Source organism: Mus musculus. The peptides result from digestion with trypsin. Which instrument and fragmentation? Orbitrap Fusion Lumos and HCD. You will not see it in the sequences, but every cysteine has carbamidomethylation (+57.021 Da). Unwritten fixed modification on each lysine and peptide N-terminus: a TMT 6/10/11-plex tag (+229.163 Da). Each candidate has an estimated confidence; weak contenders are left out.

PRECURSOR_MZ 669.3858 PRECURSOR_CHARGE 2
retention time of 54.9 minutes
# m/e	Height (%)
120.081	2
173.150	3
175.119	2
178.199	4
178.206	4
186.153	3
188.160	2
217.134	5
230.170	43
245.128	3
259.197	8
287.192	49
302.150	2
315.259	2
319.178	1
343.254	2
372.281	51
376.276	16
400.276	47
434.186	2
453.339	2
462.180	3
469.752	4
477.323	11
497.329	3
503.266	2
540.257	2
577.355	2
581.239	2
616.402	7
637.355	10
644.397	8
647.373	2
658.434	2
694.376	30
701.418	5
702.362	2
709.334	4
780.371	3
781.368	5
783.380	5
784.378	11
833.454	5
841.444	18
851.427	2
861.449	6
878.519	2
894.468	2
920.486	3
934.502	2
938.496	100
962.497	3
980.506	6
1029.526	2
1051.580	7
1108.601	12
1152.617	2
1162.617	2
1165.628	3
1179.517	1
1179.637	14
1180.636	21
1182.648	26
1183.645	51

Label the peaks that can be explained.
  376.276 y1+ +K
  477.323 y2+ +T
  637.355 y3+ +C
  694.376 y4+ +G
  841.444 y5+ +F
  938.496 y6+ +P
  469.752 y6++
  1051.580 y7+ +L
  287.192 b1+ +G
  400.276 b2+ +L
  497.329 b3+ +P
  644.397 b4+ +F
  701.418 b5+ +G
  861.449 b6+ +C
  962.497 b7+ +T
  920.486 y6-H2O+
  259.197 a1+
  372.281 a2+
  616.402 a4+
  833.454 a6+
  934.502 a7+
  217.134 internal PF-CO
  245.128 internal PF
  302.150 internal PFG
  462.180 internal PFGC
  120.081 immonium F
  230.170 tag ion

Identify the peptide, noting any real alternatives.
1. GLPFGCTK (confidence 99%)

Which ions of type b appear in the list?
b1, b2, b3, b4, b5, b6 and b7.